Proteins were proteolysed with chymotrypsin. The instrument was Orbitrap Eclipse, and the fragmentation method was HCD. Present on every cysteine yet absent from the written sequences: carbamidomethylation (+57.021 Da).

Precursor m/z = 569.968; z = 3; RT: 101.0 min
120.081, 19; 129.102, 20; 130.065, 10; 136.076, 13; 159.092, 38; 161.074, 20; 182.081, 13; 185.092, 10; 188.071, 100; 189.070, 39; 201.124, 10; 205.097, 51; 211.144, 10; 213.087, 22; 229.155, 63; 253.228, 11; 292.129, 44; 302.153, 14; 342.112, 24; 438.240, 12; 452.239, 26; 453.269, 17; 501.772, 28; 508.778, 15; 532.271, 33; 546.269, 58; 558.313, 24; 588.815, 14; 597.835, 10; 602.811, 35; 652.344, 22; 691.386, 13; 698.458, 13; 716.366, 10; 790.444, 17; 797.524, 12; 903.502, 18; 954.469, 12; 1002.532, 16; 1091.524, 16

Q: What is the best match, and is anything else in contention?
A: GMLPDPKNTHIVISW
Confidence: near certain
Lower-ranked matches: none found

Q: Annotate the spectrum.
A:
immonium W: 159.092
a(2): 161.074
b(2): 189.070
y(1): 205.097
y(2): 292.129
b(3): 302.153
b(10)++: 546.269
y(10)++: 597.835
b(11)++: 602.811
b(12)++: 652.344
internal PKNTHI: 691.386
b(9): 954.469
b(10): 1091.524

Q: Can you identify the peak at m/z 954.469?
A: That peak, m/z 954.469, is b(9): the first 9 residues (GMLPDPKNT), charge 1+.

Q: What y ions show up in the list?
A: y1, y2 and y10.

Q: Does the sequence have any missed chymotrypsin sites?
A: No missed sites.

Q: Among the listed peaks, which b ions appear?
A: b2, b3, b9, b10, b11 and b12.